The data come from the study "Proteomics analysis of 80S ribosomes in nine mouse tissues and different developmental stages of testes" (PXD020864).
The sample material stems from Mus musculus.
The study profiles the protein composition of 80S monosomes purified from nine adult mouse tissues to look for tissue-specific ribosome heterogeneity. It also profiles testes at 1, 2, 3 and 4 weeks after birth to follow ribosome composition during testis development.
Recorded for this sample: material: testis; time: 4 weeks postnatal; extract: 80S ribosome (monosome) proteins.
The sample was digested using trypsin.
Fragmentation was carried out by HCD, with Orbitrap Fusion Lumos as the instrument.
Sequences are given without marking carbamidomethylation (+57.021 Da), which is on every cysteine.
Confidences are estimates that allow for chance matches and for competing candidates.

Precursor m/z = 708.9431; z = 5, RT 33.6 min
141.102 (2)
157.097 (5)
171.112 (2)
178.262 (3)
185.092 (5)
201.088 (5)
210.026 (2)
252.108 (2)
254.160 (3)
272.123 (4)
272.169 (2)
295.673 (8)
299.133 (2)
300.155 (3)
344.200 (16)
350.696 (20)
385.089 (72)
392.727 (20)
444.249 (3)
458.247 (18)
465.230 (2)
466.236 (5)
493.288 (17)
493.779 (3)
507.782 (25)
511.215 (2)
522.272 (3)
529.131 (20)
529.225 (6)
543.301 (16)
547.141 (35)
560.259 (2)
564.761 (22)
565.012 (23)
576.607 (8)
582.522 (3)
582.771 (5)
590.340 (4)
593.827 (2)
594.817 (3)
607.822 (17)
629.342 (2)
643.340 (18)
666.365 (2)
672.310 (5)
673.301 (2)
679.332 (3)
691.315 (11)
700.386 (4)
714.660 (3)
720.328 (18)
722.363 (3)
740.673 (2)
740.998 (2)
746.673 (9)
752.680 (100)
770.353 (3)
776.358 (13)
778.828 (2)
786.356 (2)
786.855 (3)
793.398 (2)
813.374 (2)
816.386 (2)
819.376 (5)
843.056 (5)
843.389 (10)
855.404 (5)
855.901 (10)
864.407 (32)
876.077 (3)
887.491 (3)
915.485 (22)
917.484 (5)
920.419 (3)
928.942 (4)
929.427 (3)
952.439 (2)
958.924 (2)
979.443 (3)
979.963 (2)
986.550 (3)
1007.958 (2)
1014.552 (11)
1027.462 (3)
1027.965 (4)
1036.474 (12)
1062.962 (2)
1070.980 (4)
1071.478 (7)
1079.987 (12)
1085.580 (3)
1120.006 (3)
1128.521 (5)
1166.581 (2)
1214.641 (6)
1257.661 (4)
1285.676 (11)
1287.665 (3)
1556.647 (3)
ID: PRPAAPPPMVAEAPSGGTEPGSEGERAEDSGQRPR, probability 99%
Modified residues: none
Mass error: -0.6 ppm
Matched intensity: 66%
Bond coverage: 18 of 34
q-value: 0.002
Source protein: Y-box-binding protein 2 (Ybx2, Q9Z2C8)
Protein positions: 189-223
Organism: Mus musculus
Peak assignments: [(752.680, "y22 3+"), (864.407, "y16 2+"), (507.782, "b10 2+"), (915.485, "b9"), (392.727, "b8 2+"), (350.696, "y6 2+"), (458.247, "b9 2+"), (643.340, "b13 2+"), (720.328, "y21 3+"), (607.822, "b12 2+"), (493.288, "b5"), (543.301, "b11 2+"), (344.200, "b7 2+"), (776.358, "y23 3+"), (1079.987, "y21 2+"), (1036.474, "y20 2+"), (691.315, "y20 3+"), (1285.676, "b13"), (1014.552, "b10"), (843.389, "y25 3+ iso1"), (855.901, "y16-NH3 2+"), (576.607, "y16 3+"), (295.673, "b6 2+"), (1071.478, "y21-NH3 2+"), (1214.641, "b12"), (529.225, "int(PSGGTE)"), (185.092, "int(PS)"), (201.088, "int(AE)"), (855.404, "y16-H2O 2+"), (843.056, "y25 3+"), (1128.521, "y22 2+"), (819.376, "y24 3+"), (672.310, "y19 3+"), (157.097, "int(PS-CO)"), (1027.965, "y20-NH3 2+"), (1070.980, "y21-H2O 2+"), (700.386, "y6"), (590.340, "b6"), (272.123, "int(AEA)"), (1085.580, "b11"), (979.443, "y18 2+"), (679.332, "y12 2+"), (876.077, "y26 3+"), (920.419, "y17-NH3 2+"), (254.160, "b2"), (1027.462, "y20-H2O 2+"), (887.491, "a9"), (1120.006, "y22-NH3 2+"), (522.272, "int(PPPMV)"), (300.155, "int(VAE)"), (272.169, "y2"), (299.133, "int(PSGG)"), (1007.958, "y19 2+"), (171.112, "int(VA)")]